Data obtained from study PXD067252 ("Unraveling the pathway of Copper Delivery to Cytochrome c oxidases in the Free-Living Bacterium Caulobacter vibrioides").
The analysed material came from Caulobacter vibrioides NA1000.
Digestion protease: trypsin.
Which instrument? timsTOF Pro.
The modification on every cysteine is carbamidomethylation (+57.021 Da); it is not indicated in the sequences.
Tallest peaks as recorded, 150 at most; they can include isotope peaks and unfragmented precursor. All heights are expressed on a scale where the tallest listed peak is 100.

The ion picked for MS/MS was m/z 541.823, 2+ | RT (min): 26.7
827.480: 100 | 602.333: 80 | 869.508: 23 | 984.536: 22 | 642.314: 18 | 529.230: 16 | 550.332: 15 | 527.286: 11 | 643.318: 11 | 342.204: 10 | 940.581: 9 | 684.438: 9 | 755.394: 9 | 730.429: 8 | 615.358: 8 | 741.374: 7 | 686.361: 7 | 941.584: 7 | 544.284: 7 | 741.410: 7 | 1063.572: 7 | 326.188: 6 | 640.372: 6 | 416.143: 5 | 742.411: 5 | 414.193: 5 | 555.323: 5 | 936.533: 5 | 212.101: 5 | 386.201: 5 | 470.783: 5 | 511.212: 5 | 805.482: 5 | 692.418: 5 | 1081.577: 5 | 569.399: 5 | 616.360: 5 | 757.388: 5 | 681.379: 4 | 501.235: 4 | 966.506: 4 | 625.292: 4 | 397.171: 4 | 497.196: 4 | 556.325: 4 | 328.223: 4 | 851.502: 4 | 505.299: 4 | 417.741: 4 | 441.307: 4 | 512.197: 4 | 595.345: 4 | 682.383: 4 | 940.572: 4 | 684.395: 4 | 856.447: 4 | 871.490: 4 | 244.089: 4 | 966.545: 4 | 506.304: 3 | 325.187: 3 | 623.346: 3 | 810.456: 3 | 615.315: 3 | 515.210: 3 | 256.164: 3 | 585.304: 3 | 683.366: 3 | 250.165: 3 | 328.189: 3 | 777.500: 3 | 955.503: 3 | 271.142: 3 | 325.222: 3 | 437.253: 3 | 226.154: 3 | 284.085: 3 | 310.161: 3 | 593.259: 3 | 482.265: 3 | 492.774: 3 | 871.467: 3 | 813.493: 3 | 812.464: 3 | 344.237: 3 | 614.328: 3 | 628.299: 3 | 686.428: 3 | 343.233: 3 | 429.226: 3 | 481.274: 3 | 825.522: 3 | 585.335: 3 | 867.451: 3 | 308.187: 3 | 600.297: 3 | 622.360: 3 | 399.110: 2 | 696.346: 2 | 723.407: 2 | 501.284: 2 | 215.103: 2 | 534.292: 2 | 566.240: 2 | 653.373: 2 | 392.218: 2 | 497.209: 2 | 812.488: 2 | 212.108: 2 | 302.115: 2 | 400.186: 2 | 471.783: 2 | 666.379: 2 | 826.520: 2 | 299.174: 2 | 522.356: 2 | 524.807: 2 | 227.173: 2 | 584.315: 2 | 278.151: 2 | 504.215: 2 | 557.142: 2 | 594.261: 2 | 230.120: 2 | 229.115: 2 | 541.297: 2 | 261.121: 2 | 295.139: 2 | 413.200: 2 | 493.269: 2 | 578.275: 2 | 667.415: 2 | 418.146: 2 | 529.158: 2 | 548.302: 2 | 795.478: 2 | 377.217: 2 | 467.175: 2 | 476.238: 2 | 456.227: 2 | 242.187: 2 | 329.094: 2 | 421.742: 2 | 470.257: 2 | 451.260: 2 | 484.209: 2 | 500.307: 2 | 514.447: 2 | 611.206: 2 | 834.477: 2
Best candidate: AAIPKPNLMK
Confidence: 99%
Modifications: none
Explained intensity: 33%
Protein: Uncharacterized protein (CCNA_01125, A0A0H3C8Q0)
Protein positions: 147-156
Protein's organism: Caulobacter vibrioides
Peak labels: b3 256.164; y2 278.151; int PNL 325.187; int PKPN 437.253; int PNLM 456.227; y8++ 470.783; int PKPNL 550.332; y5-NH3 585.304; y5 602.333; int PKPNLM 681.379; int PKPNLM isotope 682.383; b7 692.418; y6 730.429; a8 777.500; b8 805.482; y7-NH3 810.456; y7 827.480; b9 936.533; y8 940.572